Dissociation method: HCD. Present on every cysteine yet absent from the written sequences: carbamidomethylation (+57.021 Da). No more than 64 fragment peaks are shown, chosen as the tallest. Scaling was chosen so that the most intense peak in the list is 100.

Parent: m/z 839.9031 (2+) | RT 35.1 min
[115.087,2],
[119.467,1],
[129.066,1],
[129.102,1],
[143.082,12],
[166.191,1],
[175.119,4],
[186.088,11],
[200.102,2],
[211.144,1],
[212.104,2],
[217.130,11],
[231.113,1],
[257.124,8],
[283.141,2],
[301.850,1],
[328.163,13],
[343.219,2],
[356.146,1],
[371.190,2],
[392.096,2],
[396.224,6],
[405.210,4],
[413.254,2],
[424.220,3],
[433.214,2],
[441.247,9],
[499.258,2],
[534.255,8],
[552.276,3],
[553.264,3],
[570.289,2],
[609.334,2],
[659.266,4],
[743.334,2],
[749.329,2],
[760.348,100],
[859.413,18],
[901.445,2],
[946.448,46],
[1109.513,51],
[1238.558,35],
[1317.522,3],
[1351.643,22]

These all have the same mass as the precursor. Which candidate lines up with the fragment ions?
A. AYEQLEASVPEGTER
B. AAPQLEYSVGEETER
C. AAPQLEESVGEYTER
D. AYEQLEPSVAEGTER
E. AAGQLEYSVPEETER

Result: E, AAGQLEYSVPEETER.

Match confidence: very high, 99%
Interpreted peaks: {"y6": 760.348, "y9": 1109.513, "y8": 946.448, "y10": 1238.558, "y11": 1351.643, "y7": 859.413, "b4": 328.163, "b2": 143.082, "int(GQ)": 186.088, "b5": 441.247, "y4": 534.255, "int(AGQ)": 257.124, "y1": 175.119, "y3": 405.210, "b6-NH3": 553.264, "b5-NH3": 424.220, "b6-H2O": 552.276, "a2": 115.087, "b3": 200.102, "b6": 570.289, "a5": 413.254, "b9-H2O": 901.445, "int(QLE)": 371.190, "int(AG)": 129.066, "int(PEE)": 356.146}